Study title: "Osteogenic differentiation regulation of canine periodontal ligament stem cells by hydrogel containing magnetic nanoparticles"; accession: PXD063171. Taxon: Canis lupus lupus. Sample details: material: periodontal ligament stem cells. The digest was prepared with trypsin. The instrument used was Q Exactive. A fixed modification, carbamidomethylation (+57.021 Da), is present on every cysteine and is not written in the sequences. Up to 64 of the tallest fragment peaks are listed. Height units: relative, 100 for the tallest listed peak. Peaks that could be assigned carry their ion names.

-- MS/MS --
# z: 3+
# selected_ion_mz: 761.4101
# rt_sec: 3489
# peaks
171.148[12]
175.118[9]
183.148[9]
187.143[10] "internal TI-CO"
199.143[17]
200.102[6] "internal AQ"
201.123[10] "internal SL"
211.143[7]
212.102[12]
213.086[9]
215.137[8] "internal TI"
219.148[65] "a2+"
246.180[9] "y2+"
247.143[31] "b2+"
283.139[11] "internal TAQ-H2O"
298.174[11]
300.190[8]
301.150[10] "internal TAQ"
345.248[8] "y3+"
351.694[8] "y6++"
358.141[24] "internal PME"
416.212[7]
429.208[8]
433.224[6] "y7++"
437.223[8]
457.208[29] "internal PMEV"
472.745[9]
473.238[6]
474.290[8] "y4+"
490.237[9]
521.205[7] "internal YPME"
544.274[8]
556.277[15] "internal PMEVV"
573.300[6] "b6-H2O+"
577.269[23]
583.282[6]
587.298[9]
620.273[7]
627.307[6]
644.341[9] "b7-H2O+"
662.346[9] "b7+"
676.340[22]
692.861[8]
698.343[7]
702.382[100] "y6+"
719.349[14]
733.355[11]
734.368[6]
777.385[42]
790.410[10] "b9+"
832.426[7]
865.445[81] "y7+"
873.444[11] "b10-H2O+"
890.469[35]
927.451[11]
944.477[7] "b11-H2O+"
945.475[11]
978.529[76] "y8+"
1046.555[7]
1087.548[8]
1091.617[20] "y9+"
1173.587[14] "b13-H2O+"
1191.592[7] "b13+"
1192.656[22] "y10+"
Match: FVSGSLAGATAQTIIYPMEVVK
Estimated confidence: 0.99
Mass error: +2.5 ppm
Intensity explained: 62%
Bonds covered: 11 of 21
Order taken from the database: F1-V2, S3-A7, G8-A9, T10-Q12, P17-M18, V21-K22
Looks chimeric with: VVTPLSPPTNLHLEANPDTGVLTVSWER, 4+, precursor 761.40. Ions: y1+ 175.12, b2+ 199.14, b3+ 300.19, y3+ 490.24, y4+ 577.27, y5+ 676.34, y6+ 777.39, y7+ 890.47, y9+ 1046.56